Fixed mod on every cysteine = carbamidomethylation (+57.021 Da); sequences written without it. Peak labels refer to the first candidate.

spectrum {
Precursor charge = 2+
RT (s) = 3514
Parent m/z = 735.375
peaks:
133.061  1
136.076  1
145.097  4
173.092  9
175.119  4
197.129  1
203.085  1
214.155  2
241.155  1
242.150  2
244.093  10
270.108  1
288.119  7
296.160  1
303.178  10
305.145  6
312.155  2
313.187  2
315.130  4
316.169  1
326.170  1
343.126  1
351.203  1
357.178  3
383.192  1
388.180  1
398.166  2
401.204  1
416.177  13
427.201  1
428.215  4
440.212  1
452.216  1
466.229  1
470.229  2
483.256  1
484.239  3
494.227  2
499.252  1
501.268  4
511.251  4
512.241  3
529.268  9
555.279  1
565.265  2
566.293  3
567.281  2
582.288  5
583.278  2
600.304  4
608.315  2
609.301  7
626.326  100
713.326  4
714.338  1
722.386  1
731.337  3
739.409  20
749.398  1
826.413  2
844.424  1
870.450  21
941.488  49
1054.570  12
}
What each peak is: a2 (145.097); b2 (173.092); y1 (175.119); int. AM (203.085); int. QI-CO (214.155); int. QI (242.150); int. DQ (244.093); b3-H2O (270.108); b3 (288.119); y2 (303.178); int. QIA (313.187); int. ADQ (315.130); int. IAM (316.169); int. DQI (357.178); a4 (388.180); b4-H2O (398.166); b4 (416.177); int. ADQI (428.215); int. PPEQ (452.216); b5-H2O (511.251); b6-H2O (582.288); b6-NH3 (583.278); b6 (600.304); y5-H2O (608.315); y5-NH3 (609.301); y5 (626.326); b7-H2O (713.326); y6-NH3 (722.386); b7 (731.337); y6 (739.409); b8-H2O (826.413); b8 (844.424); y7 (870.450); y9 (1054.570)
Assignment: TADQIAMLPPEQR
Estimated confidence: 0.99
Modified residues: none
Molecular formula: C62H104N18O21S
Calculated monoisotopic mass: 1468.7344 Da
Share of listed intensity explained: 71%
Backbone bonds with an ion: 8 of 12
Measured neutral mass: 1468.735 Da

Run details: The sample originates from Homo sapiens. The experiment used HCD for fragmentation.